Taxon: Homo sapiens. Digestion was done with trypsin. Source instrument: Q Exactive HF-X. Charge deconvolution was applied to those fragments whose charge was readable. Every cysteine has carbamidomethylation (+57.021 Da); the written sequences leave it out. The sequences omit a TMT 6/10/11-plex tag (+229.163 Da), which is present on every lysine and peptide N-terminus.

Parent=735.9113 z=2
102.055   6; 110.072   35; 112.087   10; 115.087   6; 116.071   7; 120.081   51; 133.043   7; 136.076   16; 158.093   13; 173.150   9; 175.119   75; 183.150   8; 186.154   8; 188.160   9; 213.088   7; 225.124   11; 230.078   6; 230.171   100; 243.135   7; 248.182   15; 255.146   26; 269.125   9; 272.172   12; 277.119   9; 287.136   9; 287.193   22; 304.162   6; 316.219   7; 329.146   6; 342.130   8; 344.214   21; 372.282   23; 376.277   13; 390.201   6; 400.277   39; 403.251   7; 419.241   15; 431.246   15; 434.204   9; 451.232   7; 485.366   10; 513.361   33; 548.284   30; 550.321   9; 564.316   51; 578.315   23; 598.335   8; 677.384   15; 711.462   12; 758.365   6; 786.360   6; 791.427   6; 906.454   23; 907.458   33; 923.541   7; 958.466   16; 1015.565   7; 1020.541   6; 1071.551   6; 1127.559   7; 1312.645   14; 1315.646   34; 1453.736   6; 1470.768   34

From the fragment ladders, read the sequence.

Precursor m/z 735.9113 at 2+ works out to 1469.808 Da neutral mass.

From a start of water plus a proton (19.018), the y ions read from the C-terminal end:
y1 175.119: +156.101 = R
y2 272.172: +97.053 = P
y3 419.241: +147.069 = F
y4 548.284: +129.043 = E
y(n) 958.466: +410.182 = a stretch that the mass alone does not identify
y(n) 1071.551: +113.085 = L/I
From: last y ion; to: whole peptide (MH+); difference: 399.26 = a gap, perhaps A + V, or G + L/I, after taking off the terminal +229.16

b series, reading in from the N-terminus, initial value a proton (1.007):
b1 287.193: +286.186 = G with the terminal +229.16
b2 400.277: +113.084 = L/I
b3 513.361: +113.084 = L/I
b5 711.462: +198.101 = a gap, perhaps P + T
b7 923.541: +212.079 = a gap, perhaps D + P

Together the steps give GLL{198.101}{212.079}EFPR, with each open stretch written as its mass. Any L could be I.

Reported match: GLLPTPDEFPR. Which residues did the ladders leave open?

The gap of 198.101 is PT, calculated 198.100.
The gap of 212.079 is PD, calculated 212.080.
The whole peptide comes to 1469.808 Da, against 1469.808 measured.

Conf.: 99%
Peak annotations: 102.055 is imm. E | 112.087 is imm. R-NH3 | 120.081 is imm. F | 158.093 is y1-NH3 | 175.119 is y1 | 230.171 is tag ion | 255.146 is y2-NH3 | 272.172 is y2 | 287.193 is b1 | 342.130 is PDE internal | 372.282 is a2 | 400.277 is b2 | 419.241 is y3 | 485.366 is a3 | 513.361 is b3 | 548.284 is y4 | 711.462 is b5 | 923.541 is b7 | 958.466 is y8 | 1071.551 is y9